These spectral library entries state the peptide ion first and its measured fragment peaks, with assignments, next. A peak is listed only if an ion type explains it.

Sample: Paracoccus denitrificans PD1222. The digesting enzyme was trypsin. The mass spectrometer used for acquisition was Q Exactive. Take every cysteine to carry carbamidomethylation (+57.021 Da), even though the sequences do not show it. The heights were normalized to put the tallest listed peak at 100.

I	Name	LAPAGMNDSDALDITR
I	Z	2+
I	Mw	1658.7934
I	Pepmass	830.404
mz	RA	Annotation
141.10	37	int AP-CO
157.13	5	a2
169.10	37	int AP
175.12	11	y1
185.13	3	b2
226.12	29	int PAG
240.13	5	int APA
276.17	10	y2
282.18	10	b3
357.16	3	int PAGM
389.25	29	y3
504.28	13	y4
586.23	12	int PAGMND
617.36	6	y5
688.40	24	y6
738.34	100	y14 2+
803.42	6	y7
890.46	30	y8
1005.48	19	y9
1119.53	37	y10
1250.57	10	y11
1307.59	57	y12
1378.63	23	y13
Probability: 99%